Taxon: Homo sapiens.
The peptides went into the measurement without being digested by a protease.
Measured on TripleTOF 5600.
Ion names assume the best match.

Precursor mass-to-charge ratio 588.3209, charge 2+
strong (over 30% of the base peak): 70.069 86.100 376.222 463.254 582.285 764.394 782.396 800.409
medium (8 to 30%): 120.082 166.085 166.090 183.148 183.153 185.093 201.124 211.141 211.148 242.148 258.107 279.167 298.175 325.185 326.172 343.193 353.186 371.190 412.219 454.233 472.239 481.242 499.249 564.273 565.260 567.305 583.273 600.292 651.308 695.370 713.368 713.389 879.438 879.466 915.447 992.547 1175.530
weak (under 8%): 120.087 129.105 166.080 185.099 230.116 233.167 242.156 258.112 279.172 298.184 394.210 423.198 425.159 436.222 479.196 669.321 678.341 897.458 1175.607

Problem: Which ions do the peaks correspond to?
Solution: y1 +F = 166.085, y2 +L = 279.172, y3 +P = 376.222, y4 +S = 463.254, b2 +QE = 258.107, b3 +L = 371.190, b4 +Q = 499.249, b5 +T = 600.292, b6 +I = 713.389, b7 +S = 800.409, b8 +P = 897.458, b3-18 = 353.186, b4-18 = 481.242, b5-18 = 582.285, b5-17 = 583.273, b6-18 = 695.370, b7-18 = 782.396, b8-18 = 879.466, b9-18 = 992.547, a2 = 230.116, a3 = 343.193, int. PL-28 = 183.148, int. SP = 185.093, int. IS = 201.124, int. PL = 211.141, int. LQ = 242.148, int. ISP = 298.175, int. ELQT = 472.239, imm. F = 120.082

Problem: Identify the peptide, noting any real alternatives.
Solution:
1. QELQTISPLF - 99%